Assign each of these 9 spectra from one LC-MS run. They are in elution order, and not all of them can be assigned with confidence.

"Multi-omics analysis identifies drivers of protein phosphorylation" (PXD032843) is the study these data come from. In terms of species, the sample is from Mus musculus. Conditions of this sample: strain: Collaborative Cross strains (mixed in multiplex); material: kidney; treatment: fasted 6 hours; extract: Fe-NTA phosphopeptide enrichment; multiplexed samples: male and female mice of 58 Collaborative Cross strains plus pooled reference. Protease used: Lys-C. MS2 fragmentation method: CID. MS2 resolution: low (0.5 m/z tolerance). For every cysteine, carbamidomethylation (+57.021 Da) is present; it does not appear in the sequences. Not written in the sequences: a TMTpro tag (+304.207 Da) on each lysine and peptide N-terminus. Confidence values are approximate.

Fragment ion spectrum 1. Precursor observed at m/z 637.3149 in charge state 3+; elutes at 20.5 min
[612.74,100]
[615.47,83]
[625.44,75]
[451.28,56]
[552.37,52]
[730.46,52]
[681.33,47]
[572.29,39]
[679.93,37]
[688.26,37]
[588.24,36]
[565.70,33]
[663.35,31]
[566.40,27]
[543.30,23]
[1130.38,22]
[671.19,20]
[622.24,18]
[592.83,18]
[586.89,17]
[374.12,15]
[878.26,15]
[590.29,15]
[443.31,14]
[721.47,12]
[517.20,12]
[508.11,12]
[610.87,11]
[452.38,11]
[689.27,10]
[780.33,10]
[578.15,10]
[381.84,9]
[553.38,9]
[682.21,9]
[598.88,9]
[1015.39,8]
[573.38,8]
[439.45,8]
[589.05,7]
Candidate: S(ph)SEPTEDVETK (85%); alternatively SS(ph)EPTEDVETK (15%)
The site of the modification is ambiguous.
PTMs: phosphorylation on S1
Error: +0.7 ppm
Intensity explained: 57%
Order not shown by the fragments: S1-E3, P4-E6
Peak assignments under the best match:
- 439.45: y5-H2O 2+
- 451.28: y1
- 452.38: y1 isotope
- 508.11: b6 2+
- 517.20: b7-H3PO4 2+
- 552.37: y2
- 553.38: y2 isotope
- 565.70: b7 2+
- 566.40: b8-H3PO4 2+
- 590.29: b3-H3PO4
- 615.47: b8 2+
- 663.35: y3-H2O
- 679.93: b9 2+
- 681.33: y3
- 682.21: y3 isotope
- 688.26: b3
- 689.27: b3 isotope
- 721.47: b10-H2O 2+
- 730.46: b10 2+
- 780.33: y4
- 1015.39: b6
- 1130.38: b7

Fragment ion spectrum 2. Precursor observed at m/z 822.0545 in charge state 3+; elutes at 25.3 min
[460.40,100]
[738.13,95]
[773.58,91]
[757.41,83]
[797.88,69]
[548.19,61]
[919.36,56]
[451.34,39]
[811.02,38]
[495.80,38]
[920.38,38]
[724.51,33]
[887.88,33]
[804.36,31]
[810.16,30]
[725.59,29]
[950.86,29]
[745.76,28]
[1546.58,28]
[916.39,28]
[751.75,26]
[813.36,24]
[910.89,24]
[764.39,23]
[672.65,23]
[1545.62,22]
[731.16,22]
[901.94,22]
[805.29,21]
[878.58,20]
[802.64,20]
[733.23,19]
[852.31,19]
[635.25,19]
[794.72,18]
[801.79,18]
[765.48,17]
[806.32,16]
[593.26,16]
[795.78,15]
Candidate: ACS(ph)PSLCDQAAPQENK (70%); alternatively ACSPS(ph)LCDQAAPQENK (20%)
The site of the modification is ambiguous.
Taxon: Mus musculus
Peak assignments under the best match:
- 451.34: y1
- 460.40: y5 2+
- 495.80: y6 2+
- 724.51: b11-H3PO4 2+
- 733.23: y10 2+
- 738.13: b10 2+
- 764.39: b11-H2O 2+
- 773.58: b11 2+
- 919.36: y5
- 920.38: y5 isotope
- 950.86: b14 2+
- 1545.62: b11

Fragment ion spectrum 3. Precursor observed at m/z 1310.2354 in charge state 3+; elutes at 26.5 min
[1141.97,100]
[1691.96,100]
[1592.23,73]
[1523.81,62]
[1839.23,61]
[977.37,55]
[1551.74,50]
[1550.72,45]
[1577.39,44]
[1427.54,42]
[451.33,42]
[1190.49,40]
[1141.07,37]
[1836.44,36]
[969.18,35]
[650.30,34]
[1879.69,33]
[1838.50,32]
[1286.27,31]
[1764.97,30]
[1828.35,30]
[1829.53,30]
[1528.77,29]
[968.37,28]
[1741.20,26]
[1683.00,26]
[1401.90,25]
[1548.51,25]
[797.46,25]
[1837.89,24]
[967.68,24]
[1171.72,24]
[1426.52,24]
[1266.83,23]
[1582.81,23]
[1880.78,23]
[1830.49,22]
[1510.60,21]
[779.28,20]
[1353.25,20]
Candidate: TEDESLVENNDNVDETEGS(ph)EEEDRENDK (80%); alternatively TEDESLVENNDNVDET(ph)EGSEEEDRENDK (10%)
The site of the modification is ambiguous.
Taxon: Mus musculus
Peak assignments under the best match:
- 451.33: y1
- 650.30: b3
- 779.28: b4
- 797.46: y11-H3PO4 2+
- 1141.07: y17-H3PO4 2+
- 1426.52: y21 2+ or y22-H3PO4 2+
- 1550.72: b11
- 1551.74: b24-H2O 2+
- 1691.96: y11

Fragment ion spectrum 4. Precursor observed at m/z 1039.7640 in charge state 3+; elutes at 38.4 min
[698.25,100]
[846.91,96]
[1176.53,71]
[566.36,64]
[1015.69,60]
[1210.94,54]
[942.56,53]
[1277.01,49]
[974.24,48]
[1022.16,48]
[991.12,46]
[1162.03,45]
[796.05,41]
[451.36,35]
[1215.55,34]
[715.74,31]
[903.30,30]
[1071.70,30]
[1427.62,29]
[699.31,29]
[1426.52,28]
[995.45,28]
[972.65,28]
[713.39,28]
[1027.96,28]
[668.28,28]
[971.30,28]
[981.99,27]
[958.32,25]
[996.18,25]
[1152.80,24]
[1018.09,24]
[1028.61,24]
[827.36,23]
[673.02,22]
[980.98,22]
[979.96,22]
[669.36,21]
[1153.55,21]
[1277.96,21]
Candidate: DYDPYS(ph)DGETCSQGSEDNFDK (75%); alternatively DYDPY(ph)SDGETCSQGSEDNFDK (10%); alternatively DYDPYSDGET(ph)CSQGSEDNFDK (5%); alternatively DYDPYSDGETCS(ph)QGSEDNFDK (5%)
The site of the modification is ambiguous.
Taxon: Mus musculus
Peak assignments under the best match:
- 451.36: y1
- 566.36: y2
- 698.25: b3
- 699.31: b3 isotope
- 713.39: y3
- 715.74: y10 2+ or b10-H3PO4 2+
- 796.05: y11 2+
- 827.36: y4
- 942.56: y5
- 958.32: b5
- 971.30: b14-H2O 2+
- 1071.70: y16-H2O 2+ or y6
- 1162.03: y17 2+
- 1210.94: y18 2+
- 1215.55: y8
- 1426.52: b9
- 1427.62: b9 isotope

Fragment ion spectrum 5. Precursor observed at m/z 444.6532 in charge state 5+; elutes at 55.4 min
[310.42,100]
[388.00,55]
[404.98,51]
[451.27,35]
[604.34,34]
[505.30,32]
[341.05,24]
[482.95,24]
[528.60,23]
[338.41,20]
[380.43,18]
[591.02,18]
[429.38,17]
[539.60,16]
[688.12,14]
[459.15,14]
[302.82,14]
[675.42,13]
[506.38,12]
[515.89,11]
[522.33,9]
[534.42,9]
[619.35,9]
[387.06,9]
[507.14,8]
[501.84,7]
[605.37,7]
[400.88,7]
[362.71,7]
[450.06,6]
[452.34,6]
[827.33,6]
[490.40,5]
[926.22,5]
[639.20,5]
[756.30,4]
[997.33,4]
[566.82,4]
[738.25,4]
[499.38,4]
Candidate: EAVAVAPPPS(ph)PSLPAK (80%); alternatively EAVAVAPPPSPS(ph)LPAK (15%)
The site of the modification is ambiguous.
Taxon: Mus musculus
Peak assignments under the best match:
- 302.82: b3 2+
- 310.42: y3 2+
- 338.41: b4 2+
- 388.00: b5 2+
- 451.27: y1
- 452.34: y1 isotope
- 505.30: b2
- 506.38: b2 isotope
- 522.33: y2
- 591.02: y8 2+
- 604.34: b3
- 605.37: b3 isotope
- 619.35: y3
- 675.42: b4
- 688.12: y10 2+

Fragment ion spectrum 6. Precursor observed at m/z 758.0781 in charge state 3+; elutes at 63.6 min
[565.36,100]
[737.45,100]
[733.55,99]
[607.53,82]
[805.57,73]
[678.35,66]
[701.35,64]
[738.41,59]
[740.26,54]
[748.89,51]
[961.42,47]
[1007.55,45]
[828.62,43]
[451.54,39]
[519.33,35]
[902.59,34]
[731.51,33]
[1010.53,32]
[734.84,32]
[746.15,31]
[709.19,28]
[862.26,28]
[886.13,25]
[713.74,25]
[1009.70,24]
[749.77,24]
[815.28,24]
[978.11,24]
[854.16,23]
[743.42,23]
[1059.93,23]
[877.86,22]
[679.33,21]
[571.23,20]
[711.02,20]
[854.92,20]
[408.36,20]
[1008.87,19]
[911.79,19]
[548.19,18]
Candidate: VDLS(ph)PYPTISHINK (99%)
PTMs: phosphorylation on S4
Error: -1.6 ppm
Intensity explained: 48%
Taxon: Mus musculus
Order not shown by the fragments: V1-D2, L3-S4, P5-Y6, P7-I9
Peak assignments:
- 408.36: y4 2+
- 519.33: b2
- 565.36: y2
- 607.53: y8 2+
- 678.35: y3
- 679.33: y3 isotope
- 701.35: b4-H3PO4
- 737.45: y10 2+
- 748.89: b11-H3PO4 2+
- 805.57: b12-H3PO4 2+
- 828.62: y12-H3PO4 2+
- 877.86: y12 2+
- 886.13: y13-H3PO4 2+
- 902.59: y5
- 911.79: b13 2+

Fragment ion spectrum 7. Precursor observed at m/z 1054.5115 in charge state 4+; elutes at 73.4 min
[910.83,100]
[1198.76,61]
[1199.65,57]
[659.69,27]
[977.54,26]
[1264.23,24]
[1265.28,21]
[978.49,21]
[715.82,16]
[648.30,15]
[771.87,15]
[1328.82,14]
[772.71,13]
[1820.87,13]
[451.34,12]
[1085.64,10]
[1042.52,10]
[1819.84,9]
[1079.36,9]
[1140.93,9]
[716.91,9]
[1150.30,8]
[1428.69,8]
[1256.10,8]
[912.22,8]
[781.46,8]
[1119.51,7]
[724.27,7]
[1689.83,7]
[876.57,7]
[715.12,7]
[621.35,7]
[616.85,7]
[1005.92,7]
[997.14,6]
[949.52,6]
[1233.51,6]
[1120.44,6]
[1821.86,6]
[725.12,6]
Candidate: EVDPSTGELQSLQMPESEGPS(ph)SLDPSQEGPTGLK (40%); alternatively EVDPSTGELQSLQMPESEGPSS(ph)LDPSQEGPTGLK (35%); alternatively EVDPSTGELQSLQMPES(ph)EGPSSLDPSQEGPTGLK (10%)
The site of the modification is ambiguous.
Taxon: Mus musculus
Peak assignments under the best match:
- 451.34: y1
- 616.85: b9 2+
- 621.35: y3
- 648.30: b3
- 659.69: y10 2+
- 876.57: y6
- 910.83: b14 2+
- 977.54: y16 2+
- 1085.64: y18 2+
- 1119.51: b8
- 1120.44: b8 isotope
- 1140.93: y19-H2O 2+
- 1150.30: y19 2+
- 1198.76: y20 2+
- 1264.23: y21 2+
- 1689.83: b29-H2O 2+
- 1819.84: b14
- 1820.87: b14 isotope

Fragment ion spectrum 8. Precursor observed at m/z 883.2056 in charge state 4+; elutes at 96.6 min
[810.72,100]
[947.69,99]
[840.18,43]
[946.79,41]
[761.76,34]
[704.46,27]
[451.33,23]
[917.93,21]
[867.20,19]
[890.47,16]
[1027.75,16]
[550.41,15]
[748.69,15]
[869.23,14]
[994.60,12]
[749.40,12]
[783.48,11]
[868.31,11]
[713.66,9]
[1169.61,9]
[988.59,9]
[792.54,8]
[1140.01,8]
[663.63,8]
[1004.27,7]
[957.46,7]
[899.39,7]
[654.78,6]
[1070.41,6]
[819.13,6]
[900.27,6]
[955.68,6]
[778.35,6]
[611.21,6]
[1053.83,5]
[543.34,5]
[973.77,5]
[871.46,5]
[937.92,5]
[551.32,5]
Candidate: TDVESDCQSVASITIPGNVS(ph)PPIDLVK (85%); alternatively TDVES(ph)DCQSVASITIPGNVSPPIDLVK (10%)
The site of the modification is ambiguous.
PTMs: phosphorylation on S20
Error: +0.4 ppm
Intensity explained: 56%
Taxon: Mus musculus
Order not shown by the fragments: T1-E4, S5-S12, P16-V19, P22-L25
Peak assignments under the best match:
- 451.33: y1
- 543.34: y7 2+
- 550.41: y2
- 551.32: y2 isotope
- 749.40: b4
- 761.76: y12-H3PO4 2+ or y11 2+
- 792.54: b12 2+
- 810.72: y12 2+
- 840.18: b13-H2O 2+
- 867.20: y13 2+
- 890.47: b14-H2O 2+
- 899.39: b14 2+
- 917.93: y14 2+
- 946.79: b15-H2O 2+
- 988.59: y6
- 1004.27: y17-H3PO4 2+
- 1053.83: y18-H3PO4 2+
- 1140.01: b19 2+

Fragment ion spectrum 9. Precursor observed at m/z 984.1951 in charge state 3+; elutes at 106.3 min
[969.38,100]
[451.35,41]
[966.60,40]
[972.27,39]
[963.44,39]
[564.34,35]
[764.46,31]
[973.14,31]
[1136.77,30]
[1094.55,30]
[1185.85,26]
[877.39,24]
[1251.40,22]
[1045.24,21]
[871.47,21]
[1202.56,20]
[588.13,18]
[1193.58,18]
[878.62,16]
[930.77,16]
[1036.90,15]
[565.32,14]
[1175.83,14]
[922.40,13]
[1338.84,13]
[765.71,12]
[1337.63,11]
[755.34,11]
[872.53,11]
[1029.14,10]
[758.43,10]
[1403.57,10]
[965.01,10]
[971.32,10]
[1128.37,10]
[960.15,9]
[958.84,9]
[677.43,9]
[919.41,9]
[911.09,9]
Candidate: QEPVISESYNGST(ph)PSILSLIK (55%); alternatively QEPVISESYNGS(ph)TPSILSLIK (20%); alternatively QEPVISESYNGSTPS(ph)ILSLIK (15%)
The site of the modification is ambiguous.
Taxon: Mus musculus
Peak assignments under the best match:
- 451.35: y1
- 564.34: y2
- 565.32: y2 isotope
- 677.43: y3
- 755.34: b11 2+
- 758.43: b4
- 764.46: y4
- 871.47: b5
- 872.53: b5 isotope
- 1045.24: b17-H3PO4 2+
- 1337.63: b9